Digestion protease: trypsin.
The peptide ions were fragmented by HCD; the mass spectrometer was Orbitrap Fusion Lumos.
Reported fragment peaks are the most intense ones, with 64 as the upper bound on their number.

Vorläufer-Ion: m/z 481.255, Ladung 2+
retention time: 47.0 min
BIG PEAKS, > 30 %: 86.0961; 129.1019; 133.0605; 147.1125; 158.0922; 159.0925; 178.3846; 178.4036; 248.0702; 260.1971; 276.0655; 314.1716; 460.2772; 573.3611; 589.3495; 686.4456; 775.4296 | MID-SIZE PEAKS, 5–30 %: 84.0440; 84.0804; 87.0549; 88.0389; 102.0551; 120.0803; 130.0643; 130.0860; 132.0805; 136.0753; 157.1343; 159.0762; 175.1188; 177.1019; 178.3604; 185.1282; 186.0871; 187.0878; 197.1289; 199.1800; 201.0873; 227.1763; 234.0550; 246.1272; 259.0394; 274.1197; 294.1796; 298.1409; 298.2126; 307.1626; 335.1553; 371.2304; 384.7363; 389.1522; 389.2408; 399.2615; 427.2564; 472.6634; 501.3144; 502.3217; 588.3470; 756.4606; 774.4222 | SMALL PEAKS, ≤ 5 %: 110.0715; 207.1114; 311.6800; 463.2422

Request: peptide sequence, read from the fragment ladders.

The 2+ precursor ion, m/z 481.255, has neutral mass 960.495 Da.

With water plus a proton (19.018) as the starting point, the y ladder from the C-terminus reads:
y1 147.1125: +128.0947 = K
y2 260.1971: +113.0846 = L/I
y3 389.2408: +129.0437 = E
y4 460.2772: +71.0364 = A
y5 573.3611: +113.0839 = L/I
y6 686.4456: +113.0845 = L/I
The last y ion falls 275.06 short of MH+, which corresponds to maybe C(+57.02) + D; order not shown

b series (read from the N-terminus; start 1.007, a proton):
b2 276.0655: +275.0582 = maybe C(+57.02) + D; order not shown
b3 389.1522: +113.0867 = L/I

Together the steps give [gap 275.0582]LLAELK, with each open stretch written as its mass. Any L could be I.

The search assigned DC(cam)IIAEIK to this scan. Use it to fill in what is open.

DC(cam) accounts for the 275.0582 gap (calc. 275.058).
Calculated mass 960.495 Da; observed 960.495 Da.

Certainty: 0.99
Matched peaks: Imm-L/I at 86.0961; b2 at 276.0655; y5 at 573.3611; y2 at 260.1971; y6 at 686.4456; int(IAE) at 314.1716; y4 at 460.2772; y1 at 147.1125; y1-H2O at 129.1019; a2 at 248.0702; int(IIAE) at 427.2564; Imm-K-NH3 at 84.0804; y1-NH3 at 130.0860; a1 at 88.0389; y3-H2O at 371.2304; y3 at 389.2408; Imm-E-H2O at 84.0440; b3 at 389.1522; int(IIA) at 298.2126; Imm-E at 102.0551